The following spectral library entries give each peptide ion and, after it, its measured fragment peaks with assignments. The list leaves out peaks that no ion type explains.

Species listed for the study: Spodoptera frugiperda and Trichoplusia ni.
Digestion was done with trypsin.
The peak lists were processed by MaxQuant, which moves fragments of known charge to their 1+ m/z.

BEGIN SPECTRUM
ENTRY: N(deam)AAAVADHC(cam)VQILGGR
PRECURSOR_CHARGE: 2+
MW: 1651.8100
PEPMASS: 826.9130
Mass  intensity  annotation
110.072  45  Imm-H
159.077  22  a2
171.113  14  internal-AV
175.119  38  y1
187.072  29  b2
214.119  13  internal-AAA
230.113  14  a3
258.109  58  b3
289.162  23  y3
301.151  22  a4
329.146  63  b4
402.246  19  y4
428.214  13  b5
515.330  12  y5
643.391  16  y6
742.460  21  y7
902.489  44  y8
1039.547  100  y9
1154.575  53  y10
1225.613  97  y11
1324.677  46  y12
1466.752  11  y14
1537.799  12  y15
1652.820  47  p
END SPECTRUM
Estimated confidence: 98%

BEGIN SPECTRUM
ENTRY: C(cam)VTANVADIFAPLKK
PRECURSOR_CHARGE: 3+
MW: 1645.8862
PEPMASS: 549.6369
Mass  intensity  annotation
120.081  100  Imm-F
129.102  68  y1-H2O
130.086  17  y1-NH3
133.043  22  a1
141.102  18  internal-AP-CO
147.113  24  y1
169.097  16  internal-AP
183.149  19  internal-PL-CO
201.123  22  internal-VT
211.144  21  internal-PL
232.111  92  a2
260.107  22  b2
275.208  29  y2
287.135  22  internal-TAN
339.239  41  internal-PLK
485.345  74  y4
546.232  32  b5
556.382  29  y5
628.280  17  b6-NH3
645.301  20  b6
703.450  42  y6
931.560  30  y8
1002.599  31  y9
END SPECTRUM
Estimated confidence: 99%

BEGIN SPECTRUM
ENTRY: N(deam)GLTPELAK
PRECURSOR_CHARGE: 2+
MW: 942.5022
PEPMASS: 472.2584
Mass  intensity  annotation
129.102  45  y1-H2O
130.087  26  y1-NH3
145.061  17  a2
147.113  42  y1
173.056  19  b2
201.123  10  y2-NH3
218.150  21  y2
258.143  21  a3
286.138  11  b3
328.150  12  internal-TPE
331.234  32  y3
340.186  31  internal-PEL
411.225  15  internal-PELA
460.276  10  y4
557.329  100  y5
658.377  43  y6
END SPECTRUM
Estimated confidence: 98%

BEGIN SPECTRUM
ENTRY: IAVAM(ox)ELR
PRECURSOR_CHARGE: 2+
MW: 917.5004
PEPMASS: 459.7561
Mass  intensity  annotation
143.118  30  internal-AV-CO
157.134  89  a2
158.092  12  y1-NH3
171.113  17  internal-AV
175.119  56  y1
185.129  100  b2
271.176  6  y2-NH3
284.197  6  b3
288.203  34  y2
318.166  11  y5^2
417.245  10  y3
500.284  17  y4-CH4SO
564.281  26  y4
571.319  81  y5-CH4SO
635.318  55  y5
670.388  95  y6-CH4SO
734.386  53  y6
741.425  71  y7-CH4SO
805.422  40  y7
END SPECTRUM
Estimated confidence: 99%